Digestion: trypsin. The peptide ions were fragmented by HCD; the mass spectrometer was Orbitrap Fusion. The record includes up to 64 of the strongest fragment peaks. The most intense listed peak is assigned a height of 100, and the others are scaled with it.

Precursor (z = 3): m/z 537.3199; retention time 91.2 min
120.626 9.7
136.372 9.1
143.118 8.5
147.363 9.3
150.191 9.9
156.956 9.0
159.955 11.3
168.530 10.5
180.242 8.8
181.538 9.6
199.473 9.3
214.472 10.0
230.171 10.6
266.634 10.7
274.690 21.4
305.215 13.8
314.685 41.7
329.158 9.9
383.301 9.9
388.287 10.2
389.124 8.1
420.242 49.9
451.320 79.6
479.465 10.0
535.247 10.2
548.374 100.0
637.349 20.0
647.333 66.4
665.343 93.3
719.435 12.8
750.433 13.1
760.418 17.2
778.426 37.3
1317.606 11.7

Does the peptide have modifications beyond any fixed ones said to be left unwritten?
Yes, list a TMTpro tag on the N-terminus and a TMTpro tag on K10.

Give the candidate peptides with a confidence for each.
(tmtpro)-DGTSLLGNPK(tmtpro), 0.99

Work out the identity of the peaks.
y2 2+ at 274.690, intact tag at 305.215, b1 at 420.242, y1 at 451.320, y2 at 548.374, a4 at 637.349, b4-H2O at 647.333, b4 at 665.343, y4 at 719.435, a5 at 750.433, b5-H2O at 760.418, b5 at 778.426

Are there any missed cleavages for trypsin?
No, none.